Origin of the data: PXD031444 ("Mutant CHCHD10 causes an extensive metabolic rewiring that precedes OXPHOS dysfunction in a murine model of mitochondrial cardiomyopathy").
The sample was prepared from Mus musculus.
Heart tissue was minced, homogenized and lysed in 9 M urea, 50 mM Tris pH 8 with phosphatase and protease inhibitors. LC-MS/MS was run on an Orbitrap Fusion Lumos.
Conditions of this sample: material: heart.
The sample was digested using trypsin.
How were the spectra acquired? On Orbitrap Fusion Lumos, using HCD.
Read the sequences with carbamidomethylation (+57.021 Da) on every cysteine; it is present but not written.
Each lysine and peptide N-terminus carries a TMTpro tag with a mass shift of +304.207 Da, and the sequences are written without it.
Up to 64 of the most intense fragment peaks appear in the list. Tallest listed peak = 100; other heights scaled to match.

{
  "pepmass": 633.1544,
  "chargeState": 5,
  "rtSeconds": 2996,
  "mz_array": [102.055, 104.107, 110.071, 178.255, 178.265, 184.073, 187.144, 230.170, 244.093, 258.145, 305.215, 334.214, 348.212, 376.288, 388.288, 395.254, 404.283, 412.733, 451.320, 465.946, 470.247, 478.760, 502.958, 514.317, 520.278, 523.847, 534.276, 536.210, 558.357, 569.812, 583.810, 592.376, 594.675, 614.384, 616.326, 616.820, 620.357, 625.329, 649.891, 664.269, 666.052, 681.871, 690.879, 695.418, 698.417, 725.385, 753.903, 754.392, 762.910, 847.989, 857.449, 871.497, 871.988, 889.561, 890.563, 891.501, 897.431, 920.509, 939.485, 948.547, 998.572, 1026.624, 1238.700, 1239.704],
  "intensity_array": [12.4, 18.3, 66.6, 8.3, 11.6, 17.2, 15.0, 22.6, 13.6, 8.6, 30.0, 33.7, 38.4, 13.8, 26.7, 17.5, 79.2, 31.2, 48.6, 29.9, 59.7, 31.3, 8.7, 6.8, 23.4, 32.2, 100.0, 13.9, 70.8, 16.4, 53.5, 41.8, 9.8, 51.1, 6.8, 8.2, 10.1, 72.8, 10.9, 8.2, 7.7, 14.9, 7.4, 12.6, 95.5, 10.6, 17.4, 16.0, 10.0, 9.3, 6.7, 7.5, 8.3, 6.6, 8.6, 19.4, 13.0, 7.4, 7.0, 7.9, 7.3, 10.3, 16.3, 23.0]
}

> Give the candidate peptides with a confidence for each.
{"VPGHEDQVTISGLEPDHKYK": "99%"}

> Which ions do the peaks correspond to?
- 102.06: imm E
- 110.07: imm H
- 244.09: internal DQ
- 258.15: internal ISG
- 305.22: whole tag
- 348.21: b4++
- 376.29: a1
- 395.25: y4+++
- 404.28: b1
- 412.73: b5++
- 451.32: y1
- 465.95: y6+++
- 470.25: b6++
- 523.85: y3++
- 534.28: b7++
- 536.21: internal PGHED
- 558.36: b3
- 583.81: b8++
- 592.38: y4++
- 594.68: y10+++
- 614.38: y2
- 625.33: b9-H2O++
- 649.89: y5++
- 664.27: internal PGHEDQ
- 666.05: y12+++
- 681.87: b10-H2O++
- 690.88: b10++
- 695.42: b4
- 698.42: y6++
- 725.39: b11-H2O++
- 753.90: b12-H2O++
- 754.39: b12-NH3++
- 762.91: b12++
- 847.99: y9++
- 891.50: y10++
- 939.49: b6
- 998.57: y12++